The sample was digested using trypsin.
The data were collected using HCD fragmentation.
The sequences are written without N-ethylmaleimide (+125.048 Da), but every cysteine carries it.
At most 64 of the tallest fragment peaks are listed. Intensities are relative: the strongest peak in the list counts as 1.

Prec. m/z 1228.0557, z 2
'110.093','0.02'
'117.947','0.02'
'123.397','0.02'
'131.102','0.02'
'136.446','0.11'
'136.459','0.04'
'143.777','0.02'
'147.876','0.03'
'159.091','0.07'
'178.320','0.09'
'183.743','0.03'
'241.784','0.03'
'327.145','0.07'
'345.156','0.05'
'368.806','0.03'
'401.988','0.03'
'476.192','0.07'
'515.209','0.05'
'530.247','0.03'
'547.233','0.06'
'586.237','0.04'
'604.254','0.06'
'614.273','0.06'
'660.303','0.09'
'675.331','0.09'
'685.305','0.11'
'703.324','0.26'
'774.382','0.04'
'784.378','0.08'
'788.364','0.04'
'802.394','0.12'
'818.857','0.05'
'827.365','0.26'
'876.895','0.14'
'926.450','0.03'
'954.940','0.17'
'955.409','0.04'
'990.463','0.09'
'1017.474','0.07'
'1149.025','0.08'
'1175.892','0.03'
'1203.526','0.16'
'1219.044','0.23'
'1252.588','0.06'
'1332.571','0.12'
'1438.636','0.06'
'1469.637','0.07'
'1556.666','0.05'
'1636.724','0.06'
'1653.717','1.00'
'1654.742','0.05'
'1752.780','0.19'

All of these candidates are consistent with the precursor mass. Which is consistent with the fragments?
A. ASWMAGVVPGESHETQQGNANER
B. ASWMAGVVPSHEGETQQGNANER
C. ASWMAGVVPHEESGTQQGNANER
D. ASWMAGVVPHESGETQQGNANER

B fits best.

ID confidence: high
Peak assignments:
m/z 159.09: immonium W
m/z 327.15: b3-H2O
m/z 345.16: b3
m/z 476.19: b4
m/z 547.23: b5
m/z 586.24: b6-H2O
m/z 604.25: b6
m/z 660.30: y6
m/z 675.33: a7
m/z 685.31: b7-H2O
m/z 703.32: b7
m/z 784.38: b8-H2O
m/z 788.36: y7
m/z 802.39: b8
m/z 818.86: y15-NH3^2
m/z 827.37: y15^2
m/z 876.90: y16^2
m/z 926.45: y17^2
m/z 954.94: y18^2
m/z 990.46: y19^2
m/z 1017.47: y9
m/z 1149.03: y21^2
m/z 1203.53: y11
m/z 1219.04: p-H2O^2
m/z 1252.59: b12
m/z 1332.57: y12
m/z 1438.64: b14
m/z 1469.64: y13
m/z 1556.67: y14
m/z 1636.72: y15-NH3
m/z 1653.72: y15
m/z 1752.78: y16